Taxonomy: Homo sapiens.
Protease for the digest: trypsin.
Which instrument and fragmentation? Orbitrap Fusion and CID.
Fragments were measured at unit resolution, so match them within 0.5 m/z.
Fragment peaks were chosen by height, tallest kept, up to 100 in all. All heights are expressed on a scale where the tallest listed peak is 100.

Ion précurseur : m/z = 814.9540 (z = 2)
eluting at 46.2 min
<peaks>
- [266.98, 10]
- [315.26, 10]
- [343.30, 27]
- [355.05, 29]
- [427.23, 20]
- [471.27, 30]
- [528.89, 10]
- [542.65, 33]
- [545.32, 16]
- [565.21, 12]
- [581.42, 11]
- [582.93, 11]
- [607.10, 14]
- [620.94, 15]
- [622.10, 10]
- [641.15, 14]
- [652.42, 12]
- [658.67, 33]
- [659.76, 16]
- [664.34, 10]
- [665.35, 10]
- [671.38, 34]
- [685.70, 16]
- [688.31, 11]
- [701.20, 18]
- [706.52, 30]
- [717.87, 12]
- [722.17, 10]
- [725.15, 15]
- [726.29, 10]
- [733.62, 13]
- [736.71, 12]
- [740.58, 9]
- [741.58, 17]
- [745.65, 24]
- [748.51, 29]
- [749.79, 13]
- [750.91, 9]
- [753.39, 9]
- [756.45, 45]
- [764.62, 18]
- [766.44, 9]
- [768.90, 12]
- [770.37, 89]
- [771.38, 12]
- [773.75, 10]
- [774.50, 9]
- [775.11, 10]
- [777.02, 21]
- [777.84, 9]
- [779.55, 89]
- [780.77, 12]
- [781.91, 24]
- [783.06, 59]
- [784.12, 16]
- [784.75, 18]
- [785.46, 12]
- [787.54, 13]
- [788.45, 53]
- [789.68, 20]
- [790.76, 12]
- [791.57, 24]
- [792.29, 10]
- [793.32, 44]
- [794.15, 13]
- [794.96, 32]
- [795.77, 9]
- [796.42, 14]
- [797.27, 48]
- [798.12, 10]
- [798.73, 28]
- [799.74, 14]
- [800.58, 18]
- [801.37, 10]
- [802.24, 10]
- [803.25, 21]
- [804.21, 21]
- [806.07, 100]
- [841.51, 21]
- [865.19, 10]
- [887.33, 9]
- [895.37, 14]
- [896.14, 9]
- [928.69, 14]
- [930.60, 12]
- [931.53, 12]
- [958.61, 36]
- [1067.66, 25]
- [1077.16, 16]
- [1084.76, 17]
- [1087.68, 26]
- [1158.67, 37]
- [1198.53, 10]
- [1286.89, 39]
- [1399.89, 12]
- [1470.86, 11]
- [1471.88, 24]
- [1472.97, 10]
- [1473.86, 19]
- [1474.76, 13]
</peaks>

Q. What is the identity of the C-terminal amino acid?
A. Alanine (A).

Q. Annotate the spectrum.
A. a_1 315.26; b_1 343.30; b_2 471.27; b_3 542.65; y_5 545.32; b_4 671.38; b_10^2 706.52; y_7 788.45; parent-H2O^2 806.07; b_5 841.51; b_6 928.69; y_8 958.61; b_7-NH3 1067.66; b_7 1084.76; y_9 1087.68; y_10 1158.67; y_11 1286.89

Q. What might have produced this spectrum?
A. (tmt)-LQAEK(ac)SRPVMQA
Probability: 0.99
Not ruled out: -

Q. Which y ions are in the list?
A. y5, y7, y8, y9, y10 and y11.

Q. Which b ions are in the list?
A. b1, b2, b3, b4, b5, b6, b7 and b10.